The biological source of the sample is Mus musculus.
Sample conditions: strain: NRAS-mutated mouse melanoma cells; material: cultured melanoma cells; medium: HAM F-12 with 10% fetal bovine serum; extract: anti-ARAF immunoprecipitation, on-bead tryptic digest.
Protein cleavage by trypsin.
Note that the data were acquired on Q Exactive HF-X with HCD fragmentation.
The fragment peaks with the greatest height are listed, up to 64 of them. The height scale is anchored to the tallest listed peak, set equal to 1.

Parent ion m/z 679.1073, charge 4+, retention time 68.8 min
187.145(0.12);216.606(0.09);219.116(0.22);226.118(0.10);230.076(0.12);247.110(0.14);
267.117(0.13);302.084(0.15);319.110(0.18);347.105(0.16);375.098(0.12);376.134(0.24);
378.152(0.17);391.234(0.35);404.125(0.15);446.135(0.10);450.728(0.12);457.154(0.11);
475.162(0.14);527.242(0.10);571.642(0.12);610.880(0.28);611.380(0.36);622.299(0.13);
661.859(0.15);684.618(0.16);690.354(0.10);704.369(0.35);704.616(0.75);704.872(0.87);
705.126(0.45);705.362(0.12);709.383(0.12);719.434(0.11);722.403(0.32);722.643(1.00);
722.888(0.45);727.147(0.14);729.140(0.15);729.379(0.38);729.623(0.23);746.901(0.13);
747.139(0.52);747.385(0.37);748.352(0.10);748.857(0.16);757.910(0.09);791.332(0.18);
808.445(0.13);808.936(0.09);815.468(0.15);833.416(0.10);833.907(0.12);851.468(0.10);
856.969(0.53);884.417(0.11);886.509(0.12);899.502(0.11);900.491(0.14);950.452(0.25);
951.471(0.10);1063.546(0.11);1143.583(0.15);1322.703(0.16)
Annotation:
* 391.23 = y(3) +PFK
* 757.91 = y(14)²⁺
* 808.45 = y(15)²⁺ +T
* 856.97 = y(16)²⁺ +P
* 571.64 = y(16)³⁺
* 247.11 = b(2) +M(+15.99)V
* 378.15 = b(3) +M
* 791.33 = b(7)
* 219.12 = a(2)
Peptide call: M(+15.99)VMIQDGPLPTGADKPLRITGDPFK
Conf.: leaning
Next best: MVM(+15.99)IQDGPLPTGADKPLRITGDPFK - doubtful
Positional isomers that this scan does not fully resolve.
Protein: Far upstream element (FUSE) binding protein 3 (Fubp3, Q3TIX6)
Observed mass: 2712.400 Da